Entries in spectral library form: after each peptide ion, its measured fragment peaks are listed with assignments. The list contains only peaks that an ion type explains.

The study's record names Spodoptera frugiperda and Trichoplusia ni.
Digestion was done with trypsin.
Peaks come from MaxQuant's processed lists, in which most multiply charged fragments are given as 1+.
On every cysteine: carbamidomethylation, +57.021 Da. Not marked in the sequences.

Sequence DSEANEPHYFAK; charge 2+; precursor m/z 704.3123
110.072[147] = imm H
120.081[53] = imm F
129.102[840] = y1-H2O
130.086[379] = y1-NH3
136.076[99] = imm Y
147.113[1000] = y1
175.071[387] = a2
185.056[315] = b2-H2O
200.139[69] = y2-H2O
201.123[529] = y2-NH3
203.066[270] = b2
218.150[296] = y2
314.098[570] = b3-H2O
332.109[215] = b3
365.218[212] = y3
385.135[54] = b4-H2O
398.180[139] = internal-PHY
403.145[60] = b4
478.205[44] = internal-NEPH
519.234[35] = internal-HYFA
528.286[225] = y4
545.249[112] = internal-PHYF
616.288[135] = internal-PHYFA
665.344[140] = y5
762.393[682] = y6
873.425[143] = y7-H2O
891.434[55] = y7
988.452[63] = y8-NH3
1005.478[174] = y8
1059.487[40] = y9-NH3
1076.514[172] = y9
Conf.: firm